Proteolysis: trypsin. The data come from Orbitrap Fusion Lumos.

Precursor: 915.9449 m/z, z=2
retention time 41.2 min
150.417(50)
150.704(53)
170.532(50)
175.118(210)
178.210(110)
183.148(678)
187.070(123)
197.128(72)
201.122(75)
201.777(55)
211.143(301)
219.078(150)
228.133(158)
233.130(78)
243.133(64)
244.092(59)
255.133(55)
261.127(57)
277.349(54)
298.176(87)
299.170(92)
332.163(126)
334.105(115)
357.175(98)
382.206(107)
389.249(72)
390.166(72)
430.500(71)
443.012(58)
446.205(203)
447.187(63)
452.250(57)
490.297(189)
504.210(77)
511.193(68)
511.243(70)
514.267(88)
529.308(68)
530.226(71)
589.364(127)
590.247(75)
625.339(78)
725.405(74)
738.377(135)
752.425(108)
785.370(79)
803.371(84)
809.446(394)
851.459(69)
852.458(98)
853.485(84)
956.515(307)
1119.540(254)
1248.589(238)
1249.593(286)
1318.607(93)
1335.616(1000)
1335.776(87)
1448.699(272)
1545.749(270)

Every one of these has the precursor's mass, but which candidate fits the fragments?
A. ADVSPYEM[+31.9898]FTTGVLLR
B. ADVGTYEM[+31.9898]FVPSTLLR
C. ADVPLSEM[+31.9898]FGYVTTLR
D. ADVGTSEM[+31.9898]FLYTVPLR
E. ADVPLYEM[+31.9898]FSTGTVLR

Candidate C: ADVPLSEM[+31.9898]FGYVTTLR.

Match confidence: 90%
Fragment matches: 1335.616 -> y11+, 183.148 -> internal-PL-CO, 809.446 -> y7+, 956.515 -> y8+, 211.143 -> internal-PL, 1249.593 -> y10+ isotope, 1448.699 -> y12+, 1545.749 -> y13+, 1119.540 -> y9+, 1248.589 -> y10+, 175.118 -> y1+, 490.297 -> y4+, 589.364 -> y5+, 187.070 -> b2+, 752.425 -> y6+, 298.176 -> internal-PLS, 201.122 -> internal-LS, 590.247 -> internal-PLSEM[+31.9898], 389.249 -> y3+, 197.128 -> internal-VP